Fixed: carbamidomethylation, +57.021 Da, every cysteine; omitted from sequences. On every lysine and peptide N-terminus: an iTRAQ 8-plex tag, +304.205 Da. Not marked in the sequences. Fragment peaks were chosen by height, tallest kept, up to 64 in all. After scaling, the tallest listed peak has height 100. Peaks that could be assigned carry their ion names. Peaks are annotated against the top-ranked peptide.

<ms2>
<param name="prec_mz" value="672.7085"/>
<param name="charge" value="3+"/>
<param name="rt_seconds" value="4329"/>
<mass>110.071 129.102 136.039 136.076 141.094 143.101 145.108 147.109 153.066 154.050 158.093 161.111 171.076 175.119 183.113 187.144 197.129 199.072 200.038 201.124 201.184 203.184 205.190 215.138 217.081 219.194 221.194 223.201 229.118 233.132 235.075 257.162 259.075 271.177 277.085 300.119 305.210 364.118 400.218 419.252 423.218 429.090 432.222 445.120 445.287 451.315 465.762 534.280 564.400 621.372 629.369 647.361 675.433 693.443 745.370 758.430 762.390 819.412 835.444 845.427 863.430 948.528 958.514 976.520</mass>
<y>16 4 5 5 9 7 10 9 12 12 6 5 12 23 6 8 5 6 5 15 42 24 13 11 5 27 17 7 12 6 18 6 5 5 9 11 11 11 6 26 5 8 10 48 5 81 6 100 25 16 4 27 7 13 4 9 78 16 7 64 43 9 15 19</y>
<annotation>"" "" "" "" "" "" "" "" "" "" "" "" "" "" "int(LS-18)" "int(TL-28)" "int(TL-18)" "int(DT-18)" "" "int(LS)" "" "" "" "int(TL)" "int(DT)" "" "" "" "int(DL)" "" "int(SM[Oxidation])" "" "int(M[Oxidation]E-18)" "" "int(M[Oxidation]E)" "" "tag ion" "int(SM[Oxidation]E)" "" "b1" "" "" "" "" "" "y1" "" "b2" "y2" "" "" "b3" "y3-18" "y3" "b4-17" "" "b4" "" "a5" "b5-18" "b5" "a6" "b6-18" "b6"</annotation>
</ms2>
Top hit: NDLDTLLSM[Oxidation]EIK
Conf.: 99%
Modifications: oxidation on M9 | Chemical formula: C73[13C]14H150N20[15N]2O29S | Error: -1.7 ppm | Cleavages seen: 9 of 11 | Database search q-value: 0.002 | Neutral mass: 2015.104 Da | Order taken from the database: L7-M9

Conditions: Sample origin: Rattus rattus. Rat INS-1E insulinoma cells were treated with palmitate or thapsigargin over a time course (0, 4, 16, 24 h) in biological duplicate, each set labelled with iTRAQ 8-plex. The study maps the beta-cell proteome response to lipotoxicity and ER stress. The proteins underwent trypsin digestion. Which instrument and fragmentation? LTQ Orbitrap Velos and HCD.